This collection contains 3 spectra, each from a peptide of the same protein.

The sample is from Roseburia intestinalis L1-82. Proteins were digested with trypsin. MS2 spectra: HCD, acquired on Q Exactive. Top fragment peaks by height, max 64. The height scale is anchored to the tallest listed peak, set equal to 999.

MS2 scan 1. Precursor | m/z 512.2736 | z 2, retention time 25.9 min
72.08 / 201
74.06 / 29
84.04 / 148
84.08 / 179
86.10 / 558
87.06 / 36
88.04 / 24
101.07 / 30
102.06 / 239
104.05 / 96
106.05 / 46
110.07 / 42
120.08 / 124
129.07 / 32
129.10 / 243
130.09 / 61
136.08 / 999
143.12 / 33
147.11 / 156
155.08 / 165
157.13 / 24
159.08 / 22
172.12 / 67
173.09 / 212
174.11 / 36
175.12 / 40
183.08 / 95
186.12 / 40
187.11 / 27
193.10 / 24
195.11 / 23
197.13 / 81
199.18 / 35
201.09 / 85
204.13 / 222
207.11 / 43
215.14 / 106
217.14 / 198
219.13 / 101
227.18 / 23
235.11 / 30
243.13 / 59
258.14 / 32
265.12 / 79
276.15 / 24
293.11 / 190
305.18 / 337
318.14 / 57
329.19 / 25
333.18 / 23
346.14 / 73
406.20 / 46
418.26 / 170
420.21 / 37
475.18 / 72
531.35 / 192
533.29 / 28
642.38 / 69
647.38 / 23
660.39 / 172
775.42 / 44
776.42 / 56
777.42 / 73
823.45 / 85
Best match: EAYELLTGK
Assignment confidence: 99%
Runners-up: none
Fragment ions: {"imm(Y)": 136.08, "imm(L/I)": 86.10, "y3": 305.18, "y1-H2O": 129.10, "a1": 102.06, "y2": 204.13, "a2": 173.09, "y5": 531.35, "internal-YE": 293.11, "imm(K-NH3)": 84.08, "y6": 660.39, "y4": 418.26, "y1": 147.11, "imm(E-H2O)": 84.04, "internal-LT": 215.14, "b2-H2O": 183.08, "y7": 823.45, "b2": 201.09, "internal-LT-H2O": 197.13, "internal-YE-CO": 265.12, "b3-H2O": 346.14, "b4-H2O": 475.18, "y6-H2O": 642.38, "y1-NH3": 130.09, "internal-EL": 243.13, "internal-YEL": 406.20, "internal-AY-CO": 207.11, "y2-H2O": 186.12, "internal-LL-CO": 199.18, "internal-AY": 235.11, "imm(T)": 74.06, "y2-NH3": 187.11, "internal-LL": 227.18, "internal-TG": 159.08}

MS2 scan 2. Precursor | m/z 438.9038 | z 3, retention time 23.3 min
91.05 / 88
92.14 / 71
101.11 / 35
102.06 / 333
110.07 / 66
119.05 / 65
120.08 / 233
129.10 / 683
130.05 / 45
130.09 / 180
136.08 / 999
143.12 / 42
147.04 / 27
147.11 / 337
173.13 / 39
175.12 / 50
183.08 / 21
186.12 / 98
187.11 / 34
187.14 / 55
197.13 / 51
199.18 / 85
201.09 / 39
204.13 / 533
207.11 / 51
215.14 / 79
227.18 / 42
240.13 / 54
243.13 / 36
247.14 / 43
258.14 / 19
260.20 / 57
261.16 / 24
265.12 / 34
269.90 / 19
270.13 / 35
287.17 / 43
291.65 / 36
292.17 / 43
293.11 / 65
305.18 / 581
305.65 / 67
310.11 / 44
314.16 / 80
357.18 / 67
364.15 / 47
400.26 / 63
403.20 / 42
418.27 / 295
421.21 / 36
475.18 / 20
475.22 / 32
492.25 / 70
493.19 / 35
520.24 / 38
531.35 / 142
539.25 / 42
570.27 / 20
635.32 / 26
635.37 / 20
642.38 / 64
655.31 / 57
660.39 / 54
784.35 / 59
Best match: YKEAYELLTGK
Assignment confidence: 99%
Runners-up: none
Fragment ions: {"imm(Y)": 136.08, "y1-H2O": 129.10, "y3": 305.18, "y2": 204.13, "y1": 147.11, "imm(E)": 102.06, "y4": 418.27, "y1-NH3": 130.09, "y5": 531.35, "y2-H2O": 186.12, "internal-LL-CO": 199.18, "internal-LT": 215.14, "b4": 492.25, "internal-YE": 293.11, "y6-H2O": 642.38, "y4-H2O": 400.26, "b6": 784.35, "b5": 655.31, "internal-LT-CO": 187.14, "internal-KE-H2O": 240.13, "y6": 660.39, "internal-LT-H2O": 197.13, "internal-EAY": 364.15, "b2": 292.17, "y3-H2O": 287.17, "internal-LL": 227.18, "b3-H2O": 403.20, "internal-EA": 201.09, "b3": 421.21, "internal-EL": 243.13, "imm(K)": 101.11, "internal-EAYE": 493.19, "y2-NH3": 187.11, "internal-YE-CO": 265.12, "b4-NH3": 475.22, "internal-EA-H2O": 183.08, "internal-KE": 258.14}

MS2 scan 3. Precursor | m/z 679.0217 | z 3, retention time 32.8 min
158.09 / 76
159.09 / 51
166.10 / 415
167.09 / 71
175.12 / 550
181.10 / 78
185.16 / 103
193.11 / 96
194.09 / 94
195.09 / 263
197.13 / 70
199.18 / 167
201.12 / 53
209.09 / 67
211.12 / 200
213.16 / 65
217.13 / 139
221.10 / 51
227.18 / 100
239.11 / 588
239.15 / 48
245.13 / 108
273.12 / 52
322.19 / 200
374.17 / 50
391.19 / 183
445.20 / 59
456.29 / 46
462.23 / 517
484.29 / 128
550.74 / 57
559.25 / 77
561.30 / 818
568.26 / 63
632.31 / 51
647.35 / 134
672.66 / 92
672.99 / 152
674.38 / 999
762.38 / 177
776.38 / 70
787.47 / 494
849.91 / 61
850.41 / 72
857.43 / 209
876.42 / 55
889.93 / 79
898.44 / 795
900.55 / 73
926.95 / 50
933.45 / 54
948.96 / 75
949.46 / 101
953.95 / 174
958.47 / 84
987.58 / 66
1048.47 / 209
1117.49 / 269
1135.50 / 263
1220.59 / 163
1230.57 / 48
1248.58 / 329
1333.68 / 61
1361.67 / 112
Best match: VREVYDNGDSLIIVATDR
Assignment confidence: 99%
Runners-up: none
Fragment ions: {"y6": 674.38, "y5": 561.30, "y1": 175.12, "y4": 462.23, "y7": 787.47, "b11": 1248.58, "b10-H2O": 1117.49, "b10": 1135.50, "b9": 1048.47, "y3": 391.19, "b6": 762.38, "internal-LI-CO": 199.18, "a11": 1220.59, "b5": 647.35, "b4": 484.29, "b12": 1361.67, "internal-IV-CO": 185.16, "internal-LI": 227.18, "b10-H2O++": 559.25, "y1-NH3": 158.09, "y8": 900.55, "y9": 987.58, "internal-IV": 213.16, "b10++": 568.26, "a12": 1333.68, "y4-NH3": 445.20, "b7": 876.42, "b8": 933.45, "internal-SL": 201.12, "y2-NH3": 273.12, "y3-NH3": 374.17, "b2-NH3": 239.15, "b11-H2O": 1230.57, "a4": 456.29}

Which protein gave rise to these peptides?
Phosphoribosylaminoimidazole-succinocarboxamide synthase (purC, C7GDM8).

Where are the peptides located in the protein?
VREVYDNGDSLIIVATDR (26-43), YKEAYELLTGK (291-301), EAYELLTGK (293-301).

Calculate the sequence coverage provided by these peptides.
10% of the sequence (29 out of 304 residues).